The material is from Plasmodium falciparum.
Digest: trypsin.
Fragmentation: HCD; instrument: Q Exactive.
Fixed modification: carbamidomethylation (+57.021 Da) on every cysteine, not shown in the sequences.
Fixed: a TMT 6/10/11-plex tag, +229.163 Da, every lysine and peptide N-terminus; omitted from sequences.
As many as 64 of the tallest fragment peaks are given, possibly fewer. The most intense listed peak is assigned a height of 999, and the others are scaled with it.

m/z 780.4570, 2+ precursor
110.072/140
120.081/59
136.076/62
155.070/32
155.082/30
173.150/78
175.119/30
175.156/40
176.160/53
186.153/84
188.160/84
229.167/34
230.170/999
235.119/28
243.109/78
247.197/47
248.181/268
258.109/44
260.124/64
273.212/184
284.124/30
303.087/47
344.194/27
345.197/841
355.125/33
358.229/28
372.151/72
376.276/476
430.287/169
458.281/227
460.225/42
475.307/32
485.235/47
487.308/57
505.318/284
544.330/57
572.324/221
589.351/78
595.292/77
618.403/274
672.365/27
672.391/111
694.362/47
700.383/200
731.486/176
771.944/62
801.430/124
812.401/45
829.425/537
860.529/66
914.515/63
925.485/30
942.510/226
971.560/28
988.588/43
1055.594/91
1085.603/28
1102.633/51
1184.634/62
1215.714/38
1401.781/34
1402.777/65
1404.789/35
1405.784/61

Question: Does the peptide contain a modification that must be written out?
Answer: The answer is no.

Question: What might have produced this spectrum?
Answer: {"DINQEIIEK": 0.99}

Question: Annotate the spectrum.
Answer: cleaved tag 230.170; NQ internal 243.109; QE internal 258.109; b1+ 345.197; NQE internal 372.151; y1+ 376.276; a2+ 430.287; b2+ 458.281; INQE internal 485.235; y2-H2O+ 487.308; y2+ 505.318; a3+ 544.330; b3+ 572.324; y3+ 618.403; a4+ 672.391; b4+ 700.383; y4+ 731.486; precursor-NH3++ 771.944; a5+ 801.430; b5-NH3+ 812.401; b5+ 829.425; y5+ 860.529; a6+ 914.515; b6-NH3+ 925.485; b6+ 942.510; y6-NH3+ 971.560; y6+ 988.588; b7+ 1055.594; y7-NH3+ 1085.603; y7+ 1102.633; b8+ 1184.634; y8+ 1215.714

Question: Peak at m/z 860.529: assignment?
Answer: mz=860.529; ion=y5+; description=the last 5 residues (EIIEK), charge 1+

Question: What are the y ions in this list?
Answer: y1, y2, y3, y4, y5, y6, y7 and y8.

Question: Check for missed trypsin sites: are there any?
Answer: It has none.

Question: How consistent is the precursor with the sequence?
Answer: A theoretical m/z of 780.4559 puts the error at +1.4 ppm.